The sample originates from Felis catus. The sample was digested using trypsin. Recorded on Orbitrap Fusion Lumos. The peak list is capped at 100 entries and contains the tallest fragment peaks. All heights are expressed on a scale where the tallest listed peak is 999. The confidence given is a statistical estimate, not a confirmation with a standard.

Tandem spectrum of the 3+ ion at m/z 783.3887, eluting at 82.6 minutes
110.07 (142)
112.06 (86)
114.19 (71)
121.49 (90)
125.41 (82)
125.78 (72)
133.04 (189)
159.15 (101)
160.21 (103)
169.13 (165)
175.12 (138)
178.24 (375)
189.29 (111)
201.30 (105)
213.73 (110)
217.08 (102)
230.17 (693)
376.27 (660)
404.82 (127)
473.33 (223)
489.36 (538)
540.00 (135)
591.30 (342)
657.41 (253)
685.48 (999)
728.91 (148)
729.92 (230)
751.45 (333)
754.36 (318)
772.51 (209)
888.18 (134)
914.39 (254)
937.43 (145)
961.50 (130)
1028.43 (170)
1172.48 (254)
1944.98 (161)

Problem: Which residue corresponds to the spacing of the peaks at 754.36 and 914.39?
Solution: Here the gap is 160.03, a match for cysteine (C) with carbamidomethylation with its residue mass of 160.03.

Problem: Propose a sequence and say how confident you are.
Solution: (+229.16)-METYC(+57.02)NSGSTDTSPVIK(+229.16) - 99%

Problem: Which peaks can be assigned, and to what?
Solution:
376.27	y(1)
489.36	y(2)
685.48	y(4)
772.51	y(5)
591.30	b(3)
754.36	b(4)
914.39	b(5)
1028.43	b(6)
1172.48	b(8)
217.08	internal-TD
133.04	immonium C(cam)
230.17	intact tag